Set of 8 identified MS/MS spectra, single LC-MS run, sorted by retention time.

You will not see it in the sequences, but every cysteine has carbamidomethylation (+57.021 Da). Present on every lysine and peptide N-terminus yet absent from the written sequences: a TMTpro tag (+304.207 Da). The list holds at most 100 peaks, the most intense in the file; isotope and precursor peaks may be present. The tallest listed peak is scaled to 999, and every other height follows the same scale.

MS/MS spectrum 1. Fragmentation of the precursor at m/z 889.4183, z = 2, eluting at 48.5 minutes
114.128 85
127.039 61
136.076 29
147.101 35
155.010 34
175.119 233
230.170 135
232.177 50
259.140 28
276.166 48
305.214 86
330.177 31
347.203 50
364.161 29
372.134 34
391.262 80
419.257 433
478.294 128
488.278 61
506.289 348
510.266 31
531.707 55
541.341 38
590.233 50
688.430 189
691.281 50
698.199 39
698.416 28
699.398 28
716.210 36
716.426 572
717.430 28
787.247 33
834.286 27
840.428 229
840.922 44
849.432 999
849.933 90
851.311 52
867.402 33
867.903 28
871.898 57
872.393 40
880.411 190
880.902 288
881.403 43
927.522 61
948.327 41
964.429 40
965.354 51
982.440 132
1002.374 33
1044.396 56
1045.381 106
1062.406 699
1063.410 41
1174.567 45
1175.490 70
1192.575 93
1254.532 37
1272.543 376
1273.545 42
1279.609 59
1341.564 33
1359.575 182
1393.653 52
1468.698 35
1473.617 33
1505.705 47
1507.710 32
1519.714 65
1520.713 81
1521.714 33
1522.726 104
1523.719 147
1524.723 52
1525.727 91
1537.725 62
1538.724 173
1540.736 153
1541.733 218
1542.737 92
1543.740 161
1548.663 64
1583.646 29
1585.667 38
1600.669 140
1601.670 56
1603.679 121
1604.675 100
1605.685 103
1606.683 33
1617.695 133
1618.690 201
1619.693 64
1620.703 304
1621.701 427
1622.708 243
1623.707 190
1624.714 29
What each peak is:
1062.406 → y_8
716.426 → b_4
419.257 → b_1
1272.543 → y_10
506.289 → b_2
880.902 → precursor-NH3++
175.119 → y_1
840.428 → precursor-H3PO4++
880.411 → precursor-H2O++
688.430 → a_4
1359.575 → y_11
478.294 → a_2
1045.381 → y_8-NH3
305.214 → tag ion
391.262 → a_1
1175.490 → y_9
927.522 → b_6
488.278 → b_2-H2O
1044.396 → y_8-H2O
531.707 → y_8++
851.311 → y_6
965.354 → y_7
691.281 → y_5
590.233 → y_4
347.203 → y_3
276.166 → y_2
840.922 → precursor-H3PO4++ iso1
881.403 → precursor-NH3++ iso1
1273.545 → y_10 iso1
1063.410 → y_8 iso1
948.327 → y_7-NH3
1254.532 → y_10-H2O
716.210 → internal PNCTY(ph)
372.134 → internal PNC
787.247 → internal PNCTY(ph)A
1341.564 → y_11-H2O
330.177 → y_3-NH3
136.076 → immonium Y
259.140 → y_2-NH3
717.430 → b_4 iso1
698.416 → b_4-H2O
699.398 → b_4-NH3
834.286 → y_6-NH3
Proposed peptide: NSPLPNCTY(ph)ATR, probability 0.98
Monoisotopic mass: 1776.8191 Da; Error: +1.7 ppm; Bonds covered: 11 of 11; Order not shown by the fragments: none

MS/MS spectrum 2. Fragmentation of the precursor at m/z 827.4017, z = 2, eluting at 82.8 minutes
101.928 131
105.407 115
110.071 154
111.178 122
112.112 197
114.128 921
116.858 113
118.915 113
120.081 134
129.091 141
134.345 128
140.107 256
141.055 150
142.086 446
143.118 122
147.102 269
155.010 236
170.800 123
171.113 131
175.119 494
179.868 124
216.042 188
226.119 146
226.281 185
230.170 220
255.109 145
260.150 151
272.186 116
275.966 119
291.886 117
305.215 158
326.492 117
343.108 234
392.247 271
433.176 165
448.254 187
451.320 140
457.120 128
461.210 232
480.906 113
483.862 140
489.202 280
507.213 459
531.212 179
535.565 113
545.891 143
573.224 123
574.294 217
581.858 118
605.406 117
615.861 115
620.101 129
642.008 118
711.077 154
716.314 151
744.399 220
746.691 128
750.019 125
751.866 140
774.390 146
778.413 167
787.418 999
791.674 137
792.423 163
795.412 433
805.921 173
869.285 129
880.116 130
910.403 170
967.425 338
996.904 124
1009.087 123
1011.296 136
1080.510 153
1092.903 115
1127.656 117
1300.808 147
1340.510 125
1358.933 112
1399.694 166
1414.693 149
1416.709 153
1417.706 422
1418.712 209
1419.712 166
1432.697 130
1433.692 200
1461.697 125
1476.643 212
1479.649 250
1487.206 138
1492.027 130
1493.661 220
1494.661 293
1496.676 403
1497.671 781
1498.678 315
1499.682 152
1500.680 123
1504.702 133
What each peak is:
175.119 → y_1
967.425 → b_5
392.247 → b_1
461.210 → y_4
744.399 → y_7
574.294 → y_5
216.042 → immonium Y(ph)
910.403 → b_4
778.413 → precursor-H3PO4++
305.215 → tag ion
1080.510 → b_6
120.081 → immonium F
Proposed peptide: SY(ph)QFGIIGNDR, probability 0.90
Monoisotopic mass: 1652.7884 Da; Error: +0.3 ppm; Bonds covered: 6 of 10; Order not shown by the fragments: Y2-F4, G8-D10

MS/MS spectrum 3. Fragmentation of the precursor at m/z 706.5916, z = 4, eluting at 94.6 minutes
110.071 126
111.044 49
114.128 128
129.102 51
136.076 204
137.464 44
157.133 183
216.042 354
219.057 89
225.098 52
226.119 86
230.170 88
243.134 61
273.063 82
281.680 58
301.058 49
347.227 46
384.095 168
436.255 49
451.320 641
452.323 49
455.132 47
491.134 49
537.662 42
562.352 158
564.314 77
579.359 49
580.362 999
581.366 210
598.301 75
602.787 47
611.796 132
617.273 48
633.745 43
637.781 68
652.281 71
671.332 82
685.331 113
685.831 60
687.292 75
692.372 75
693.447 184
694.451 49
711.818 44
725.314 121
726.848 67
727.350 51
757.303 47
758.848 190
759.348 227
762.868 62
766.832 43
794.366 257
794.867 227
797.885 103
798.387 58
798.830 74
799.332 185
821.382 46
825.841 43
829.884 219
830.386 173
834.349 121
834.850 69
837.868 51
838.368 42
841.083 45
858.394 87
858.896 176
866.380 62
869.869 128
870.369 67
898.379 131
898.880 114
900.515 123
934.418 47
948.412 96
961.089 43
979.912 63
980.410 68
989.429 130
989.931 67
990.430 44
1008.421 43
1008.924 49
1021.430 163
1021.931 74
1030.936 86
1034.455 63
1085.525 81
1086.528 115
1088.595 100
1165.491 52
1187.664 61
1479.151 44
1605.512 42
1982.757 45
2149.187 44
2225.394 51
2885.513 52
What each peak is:
580.362 → y_2
451.320 → y_1
216.042 → immonium Y(ph)
794.366 → b_10++
759.348 → b_9++ iso1
794.867 → b_10++ iso1
829.884 → b_11++
581.366 → y_2 iso1
136.076 → immonium Y
758.848 → b_9++
693.447 → y_3
858.896 → b_12++ iso1
830.386 → b_11++ iso1
1021.430 → b_14-H2O++
562.352 → y_2-H2O
611.796 → b_7++
110.071 → immonium H
685.331 → b_8++
858.394 → b_12++
273.063 → internal GY(ph)-CO
1085.525 → b_6
564.314 → b_2
692.372 → b_3
1021.931 → b_14-H2O++ iso1
980.410 → b_13++ iso1
979.912 → b_13++
243.134 → internal IE
685.831 → b_8++ iso1
281.680 → y_2-H2O++
436.255 → b_1
694.451 → y_3 iso1
452.323 → y_1 iso1
301.058 → internal GY(ph)
602.787 → b_7-H2O++
347.227 → y_3++
Proposed peptide: MQQYTEHFM(ox)AAGY(ph)TAIEK, probability 0.90
Monoisotopic mass: 2822.3306 Da; Error: +2.4 ppm; Bonds covered: 14 of 17; Order not shown by the fragments: Y4-E6, T14-A15

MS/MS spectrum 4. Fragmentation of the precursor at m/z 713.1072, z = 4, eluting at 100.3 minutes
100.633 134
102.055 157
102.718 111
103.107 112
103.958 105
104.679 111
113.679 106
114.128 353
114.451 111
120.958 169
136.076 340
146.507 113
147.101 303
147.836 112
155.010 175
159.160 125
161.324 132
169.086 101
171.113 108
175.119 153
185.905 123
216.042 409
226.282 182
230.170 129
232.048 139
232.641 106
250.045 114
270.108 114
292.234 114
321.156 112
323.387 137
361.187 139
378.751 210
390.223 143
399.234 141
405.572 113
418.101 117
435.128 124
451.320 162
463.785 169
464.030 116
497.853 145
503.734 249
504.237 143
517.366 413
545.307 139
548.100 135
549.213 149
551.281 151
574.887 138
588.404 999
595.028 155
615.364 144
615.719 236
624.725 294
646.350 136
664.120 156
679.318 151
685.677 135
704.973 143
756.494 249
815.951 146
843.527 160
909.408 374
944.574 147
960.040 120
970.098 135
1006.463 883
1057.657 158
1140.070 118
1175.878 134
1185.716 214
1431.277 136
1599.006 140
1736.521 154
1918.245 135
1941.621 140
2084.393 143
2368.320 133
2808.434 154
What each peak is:
588.404 → b_3
1006.463 → y_9
517.366 → b_2
216.042 → immonium Y(ph)
909.408 → y_8
136.076 → immonium Y
503.734 → y_9++
756.494 → b_5
1185.716 → b_9
843.527 → b_6
1057.657 → b_8
102.055 → immonium E
175.119 → y_1
679.318 → y_6
944.574 → b_7
504.237 → y_9++ iso1
418.101 → internal SSY(ph)
Proposed peptide: VLAPASTLQSSY(ph)QIPTENSMTAR, probability 0.95
Monoisotopic mass: 2848.4003 Da; Error: -0.2 ppm; Bonds covered: 11 of 22; Order not shown by the fragments: V1-L2, P4-A5, S10-I14, T16-E17, N18-A22

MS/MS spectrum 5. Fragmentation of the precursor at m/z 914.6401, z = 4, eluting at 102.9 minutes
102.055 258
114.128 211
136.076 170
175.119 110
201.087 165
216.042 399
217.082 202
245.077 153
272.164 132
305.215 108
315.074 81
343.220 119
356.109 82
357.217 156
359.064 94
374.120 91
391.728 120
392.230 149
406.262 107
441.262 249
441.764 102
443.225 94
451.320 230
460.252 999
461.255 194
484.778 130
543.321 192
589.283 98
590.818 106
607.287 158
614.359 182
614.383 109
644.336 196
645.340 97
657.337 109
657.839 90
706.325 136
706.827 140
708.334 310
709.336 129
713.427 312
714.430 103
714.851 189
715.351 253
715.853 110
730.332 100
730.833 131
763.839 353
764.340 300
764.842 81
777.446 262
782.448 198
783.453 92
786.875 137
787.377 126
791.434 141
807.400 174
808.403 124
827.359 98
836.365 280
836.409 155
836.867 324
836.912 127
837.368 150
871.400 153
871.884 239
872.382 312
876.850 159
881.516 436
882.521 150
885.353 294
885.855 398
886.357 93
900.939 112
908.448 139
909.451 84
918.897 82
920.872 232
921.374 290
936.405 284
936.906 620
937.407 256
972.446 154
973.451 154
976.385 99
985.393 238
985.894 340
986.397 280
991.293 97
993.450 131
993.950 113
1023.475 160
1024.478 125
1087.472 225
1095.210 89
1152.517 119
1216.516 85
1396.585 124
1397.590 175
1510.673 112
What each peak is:
460.252 → y_4
936.906 → b_14-H3PO4++ iso1
881.516 → b_6-H3PO4
216.042 → immonium Y(ph)
885.855 → b_12++ iso1
763.839 → b_11++
985.894 → b_14++ iso1
836.867 → b_12-H3PO4++ iso1
713.427 → b_4
872.382 → b_13-H3PO4++ iso1
708.334 → y_6
764.340 → b_11++ iso1
885.353 → b_12++
921.374 → b_13++ iso1
936.405 → b_14-H3PO4++
986.397 → b_14++ iso2
836.365 → b_12-H3PO4++
102.055 → immonium E
937.407 → b_14-H3PO4++ iso2
715.351 → b_11-H3PO4++ iso1
441.262 → b_6-H3PO4++
871.884 → b_13-H3PO4++
985.393 → b_14++
920.872 → b_13++
1087.472 → y_9
217.082 → internal SE
782.448 → b_5-H3PO4
644.336 → y_6-CH4SO
461.255 → y_4 iso1
543.321 → b_2
714.851 → b_11-H3PO4++
614.359 → b_3
1397.590 → y_12-CH4SO iso1
807.400 → y_7-CH4SO
136.076 → immonium Y
201.087 → internal AE
1023.475 → y_9-CH4SO
607.287 → y_5
357.217 → b_4++
973.451 → y_8 iso1
972.446 → y_8
245.077 → internal DE
871.400 → y_7
837.368 → b_12-H3PO4++ iso2
882.521 → b_6-H3PO4 iso1
706.827 → b_10++ iso1
908.448 → y_8-CH4SO
706.325 → b_10++
272.164 → b_2++
484.778 → b_7-H3PO4++
709.336 → y_6 iso1
1024.478 → y_9-CH4SO iso1
1396.585 → y_12-CH4SO
808.403 → y_7-CH4SO iso1
391.728 → b_5-H3PO4++
1152.517 → y_10-CH4SO
715.853 → b_11-H3PO4++ iso2
175.119 → y_1
657.337 → b_10-H3PO4++
305.215 → tag ion
406.262 → b_1
714.430 → b_4 iso1
441.764 → b_6-H3PO4++ iso1
976.385 → b_14-H2O++
645.340 → y_6-CH4SO iso1
443.225 → y_4-NH3
359.064 → internal DY(ph)
886.357 → b_12++ iso2
783.453 → b_5-H3PO4 iso1
374.120 → internal DEE
657.839 → b_10-H3PO4++ iso1
1216.516 → y_10
909.451 → y_8-CH4SO iso1
356.109 → internal DEE-H2O
764.842 → b_11++ iso2
315.074 → internal Y(ph)A
Proposed peptide: THAVS(ph)VSETDDY(ph)AEIIDEEDTYTM(ox)PSTR, probability 0.98
Monoisotopic mass: 3654.5170 Da; Error: +3.9 ppm; Bonds covered: 17 of 27; Order not shown by the fragments: S5-D10, I15-E18, P25-T27

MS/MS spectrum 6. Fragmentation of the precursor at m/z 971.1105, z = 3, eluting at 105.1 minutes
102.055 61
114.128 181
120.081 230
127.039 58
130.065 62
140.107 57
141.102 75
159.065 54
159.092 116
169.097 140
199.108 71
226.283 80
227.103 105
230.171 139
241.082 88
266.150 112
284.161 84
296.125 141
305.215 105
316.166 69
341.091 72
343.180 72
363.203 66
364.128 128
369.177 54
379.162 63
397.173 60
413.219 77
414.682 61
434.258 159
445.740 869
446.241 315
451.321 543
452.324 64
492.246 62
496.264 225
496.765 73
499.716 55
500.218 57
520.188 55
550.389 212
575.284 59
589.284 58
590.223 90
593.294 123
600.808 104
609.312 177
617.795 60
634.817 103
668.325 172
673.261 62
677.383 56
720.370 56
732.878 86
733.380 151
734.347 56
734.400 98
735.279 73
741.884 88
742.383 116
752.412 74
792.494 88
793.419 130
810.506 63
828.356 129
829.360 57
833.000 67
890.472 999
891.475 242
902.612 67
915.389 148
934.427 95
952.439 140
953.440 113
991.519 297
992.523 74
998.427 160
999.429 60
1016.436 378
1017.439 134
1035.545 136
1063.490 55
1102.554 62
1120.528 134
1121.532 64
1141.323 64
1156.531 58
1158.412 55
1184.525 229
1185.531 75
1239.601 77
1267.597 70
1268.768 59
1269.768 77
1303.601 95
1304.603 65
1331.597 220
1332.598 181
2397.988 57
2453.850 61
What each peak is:
890.472 → y_4
445.740 → y_4++
451.321 → y_1
1016.436 → b_6
446.241 → y_4++ iso1
991.519 → y_5
891.475 → y_4 iso1
120.081 → immonium F
1184.525 → b_8
496.264 → y_5++
1331.597 → b_9
550.389 → y_2
1332.598 → b_9 iso1
609.312 → y_7++
668.325 → b_3
998.427 → b_6-H2O
434.258 → b_1
915.389 → b_5
169.097 → internal PA
952.439 → b_6-CH4SO
1120.528 → b_8-CH4SO
1017.439 → b_6 iso1
793.419 → y_3
828.356 → b_4
364.128 → internal PVS(ph)
742.383 → y_10-H3PO4++ iso1
953.440 → b_6-CH4SO iso1
305.215 → tag ion
227.103 → internal PE
1303.601 → a_9
590.223 → internal PVS(ph)PE
741.884 → y_10-H3PO4++
413.219 → internal PAFP
1185.531 → b_8 iso1
141.102 → internal PA-CO
992.523 → y_5 iso1
496.765 → y_5++ iso1
341.091 → internal PY(ph)
199.108 → internal TP
1267.597 → b_9-CH4SO
316.166 → internal PAF
1304.603 → a_9 iso1
1121.532 → b_8-CH4SO iso1
452.324 → y_1 iso1
1102.554 → y_6-H2O
102.055 → immonium E
999.429 → b_6-H2O iso1
1156.531 → a_8
829.360 → b_4 iso1
Proposed peptide: ESM(ox)CSTPAFPVS(ph)PETPY(ph)VK, probability 0.99
Monoisotopic mass: 2910.3119 Da; Error: -0.8 ppm; Bonds covered: 13 of 18; Order not shown by the fragments: S2-M3, P7-A8, P10-S12, P13-E14

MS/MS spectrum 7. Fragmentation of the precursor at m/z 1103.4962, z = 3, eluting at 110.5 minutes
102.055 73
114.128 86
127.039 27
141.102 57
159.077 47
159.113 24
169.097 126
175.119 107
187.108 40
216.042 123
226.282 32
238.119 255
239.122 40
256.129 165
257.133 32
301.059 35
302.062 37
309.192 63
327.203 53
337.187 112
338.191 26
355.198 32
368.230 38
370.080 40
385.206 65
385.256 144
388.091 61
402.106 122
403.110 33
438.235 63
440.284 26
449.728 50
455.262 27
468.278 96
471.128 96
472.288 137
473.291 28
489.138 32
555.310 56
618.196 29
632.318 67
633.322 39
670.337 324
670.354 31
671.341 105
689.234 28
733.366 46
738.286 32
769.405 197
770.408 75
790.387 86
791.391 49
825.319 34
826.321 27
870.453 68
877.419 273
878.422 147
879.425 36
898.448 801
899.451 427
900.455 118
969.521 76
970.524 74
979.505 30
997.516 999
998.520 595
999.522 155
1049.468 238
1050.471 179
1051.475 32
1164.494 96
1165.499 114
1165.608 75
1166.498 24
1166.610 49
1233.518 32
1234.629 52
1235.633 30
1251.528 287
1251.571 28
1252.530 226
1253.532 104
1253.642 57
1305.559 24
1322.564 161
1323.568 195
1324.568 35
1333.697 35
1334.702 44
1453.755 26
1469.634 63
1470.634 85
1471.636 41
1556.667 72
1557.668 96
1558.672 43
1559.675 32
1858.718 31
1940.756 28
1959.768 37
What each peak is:
997.516 → b_6
898.448 → b_5
998.520 → b_6 iso1
899.451 → b_5 iso1
670.337 → b_3
1251.528 → y_12
877.419 → y_8
238.119 → internal PAS-H2O
1049.468 → y_10
1252.530 → y_12 iso1
769.405 → b_4
1323.568 → y_13 iso1
1050.471 → y_10 iso1
256.129 → internal PAS
1322.564 → y_13
999.522 → b_6 iso2
878.422 → y_8 iso1
385.256 → y_3
472.288 → y_4
169.097 → internal PA
216.042 → immonium Y(ph)
402.106 → internal TGY(ph)
900.455 → b_5 iso2
1165.499 → y_11 iso1
175.119 → y_1
671.341 → b_3 iso1
1253.532 → y_12 iso2
1557.668 → y_15 iso1
468.278 → b_1
1164.494 → y_11
790.387 → y_7
1470.634 → y_14 iso1
969.521 → a_6
770.408 → b_4 iso1
1165.608 → b_8
970.524 → a_6 iso1
102.055 → immonium E
1556.667 → y_15
870.453 → a_5
632.318 → y_5
1469.634 → y_14
388.091 → internal GY(ph)S
141.102 → internal PA-CO
555.310 → b_2
1234.629 → b_9-H2O
791.391 → y_7 iso1
1166.610 → b_8 iso1
159.077 → internal AS
733.366 → y_6
1334.702 → b_10-H2O iso1
1558.672 → y_15 iso2
1471.636 → y_14 iso2
239.122 → internal PAS-H2O iso1
187.108 → internal SV
370.080 → internal GY(ph)S-H2O
633.322 → y_5 iso1
368.230 → y_3-NH3
879.425 → y_8 iso2
1324.568 → y_13 iso2
301.059 → internal GY(ph)
1333.697 → b_10-H2O
403.110 → internal TGY(ph) iso1
1051.475 → y_10 iso2
257.133 → internal PAS iso1
355.198 → internal VPAS
1233.518 → y_12-H2O
489.138 → internal TGY(ph)S
1559.675 → y_15 iso3
979.505 → b_6-H2O
1235.633 → b_9-H2O iso1
473.291 → y_4 iso1
455.262 → y_4-NH3
440.284 → a_1
159.113 → internal SV-CO
1166.498 → y_11 iso2
Proposed peptide: YSDVEVPASVTGY(ph)SFASDGDSGTCSPLR, probability 0.95
Monoisotopic mass: 3307.4553 Da; Error: +3.5 ppm; Bonds covered: 20 of 27; Order not shown by the fragments: P7-A8, S9-Y13, G19-D20, P26-L27

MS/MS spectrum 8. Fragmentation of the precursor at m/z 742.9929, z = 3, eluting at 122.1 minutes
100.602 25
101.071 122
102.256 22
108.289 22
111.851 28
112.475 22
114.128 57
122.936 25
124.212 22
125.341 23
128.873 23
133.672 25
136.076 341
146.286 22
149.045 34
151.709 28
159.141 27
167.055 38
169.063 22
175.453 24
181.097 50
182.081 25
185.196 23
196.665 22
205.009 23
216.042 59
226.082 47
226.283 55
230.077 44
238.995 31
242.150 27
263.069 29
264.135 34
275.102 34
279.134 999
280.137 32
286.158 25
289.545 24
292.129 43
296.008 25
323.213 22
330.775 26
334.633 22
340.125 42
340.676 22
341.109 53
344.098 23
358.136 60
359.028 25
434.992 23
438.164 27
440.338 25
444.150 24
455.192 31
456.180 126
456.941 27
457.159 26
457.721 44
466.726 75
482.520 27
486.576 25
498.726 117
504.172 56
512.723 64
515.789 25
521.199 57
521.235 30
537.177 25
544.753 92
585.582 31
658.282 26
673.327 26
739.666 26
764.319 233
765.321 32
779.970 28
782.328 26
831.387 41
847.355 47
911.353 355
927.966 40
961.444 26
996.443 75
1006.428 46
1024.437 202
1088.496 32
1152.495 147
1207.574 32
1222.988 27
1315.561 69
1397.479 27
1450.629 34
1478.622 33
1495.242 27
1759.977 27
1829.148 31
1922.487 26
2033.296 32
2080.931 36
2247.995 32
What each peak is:
279.134 → y_2
911.353 → b_4
136.076 → immonium Y
764.319 → b_3
1024.437 → b_5
1152.495 → b_6
101.071 → immonium Q
996.443 → a_5
1315.561 → b_7
358.136 → internal QND
216.042 → immonium Y(ph)
521.199 → internal YQND
847.355 → b_4-CH4SO
1006.428 → b_5-H2O
230.077 → internal ND
292.129 → internal QY
264.135 → internal QY-CO
1450.629 → a_8
1478.622 → b_8
1088.496 → b_6-CH4SO
280.137 → y_2 iso1
765.321 → b_3 iso1
455.192 → internal QYY
263.069 → internal DM(ox)
242.150 → internal IQ
182.081 → y_1
Proposed peptide: TY(ph)DM(ox)IQYYQNDIPY, probability 0.99
Monoisotopic mass: 2225.9553 Da; Error: +0.7 ppm; Bonds covered: 8 of 13; Order not shown by the fragments: T1-D3, Q9-I12

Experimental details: Species sampled: Homo sapiens. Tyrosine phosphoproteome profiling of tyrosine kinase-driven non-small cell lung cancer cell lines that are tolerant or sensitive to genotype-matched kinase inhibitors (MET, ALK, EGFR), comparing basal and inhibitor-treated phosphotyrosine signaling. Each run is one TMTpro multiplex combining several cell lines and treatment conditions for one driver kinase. Sample details: material: cultured cancer cells; medium: RPMI-1640 with 10% FBS; extract: phosphotyrosine peptide immunoprecipitation then Fe-NTA enrichment. Digestion protease: trypsin. Mass spectrometer Orbitrap Exploris 480, fragmentation HCD.